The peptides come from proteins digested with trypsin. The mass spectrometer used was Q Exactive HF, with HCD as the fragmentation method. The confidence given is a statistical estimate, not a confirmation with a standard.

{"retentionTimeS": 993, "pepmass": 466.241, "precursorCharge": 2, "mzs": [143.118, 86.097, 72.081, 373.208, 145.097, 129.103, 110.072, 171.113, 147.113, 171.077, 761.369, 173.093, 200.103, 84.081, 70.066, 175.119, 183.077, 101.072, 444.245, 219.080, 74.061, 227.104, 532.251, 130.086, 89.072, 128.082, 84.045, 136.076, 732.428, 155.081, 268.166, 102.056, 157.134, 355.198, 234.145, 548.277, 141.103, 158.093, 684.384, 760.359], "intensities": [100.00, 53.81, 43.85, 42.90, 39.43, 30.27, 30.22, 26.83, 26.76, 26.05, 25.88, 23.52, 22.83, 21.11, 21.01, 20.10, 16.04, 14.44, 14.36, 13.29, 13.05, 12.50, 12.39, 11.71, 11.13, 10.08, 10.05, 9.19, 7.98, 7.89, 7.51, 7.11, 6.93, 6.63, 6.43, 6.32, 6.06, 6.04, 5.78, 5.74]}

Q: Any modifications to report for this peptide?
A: Modifications to report: none.

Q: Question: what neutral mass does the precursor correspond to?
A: Take the m/z, subtract 1.00728, multiply what remains by 2, and you get 930.467 Da.

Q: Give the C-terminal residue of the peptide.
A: K, that is, lysine.

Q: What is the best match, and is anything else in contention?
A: AVSTEAPEK, 98%

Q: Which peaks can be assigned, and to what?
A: 70.066 imm P, 72.081 imm V, 74.061 imm T, 84.045 imm E-H2O, 84.081 imm K-NH3, 102.056 imm E, 129.103 y1-H2O, 130.086 y1-NH3, 143.118 a2, 147.113 y1, 171.113 b2, 227.104 int. PE, 355.198 y3-H2O, 373.208 y3, 444.245 y4, 761.369 y7

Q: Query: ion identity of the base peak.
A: m/z 143.118: a2, the first 2 residues (AV), charge 1+, minus CO.

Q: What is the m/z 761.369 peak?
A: m/z: 761.369 | Ion: y7 | Description: the last 7 residues (STEAPEK), charge 1+

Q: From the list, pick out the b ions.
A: b2.

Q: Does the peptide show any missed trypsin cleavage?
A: None present.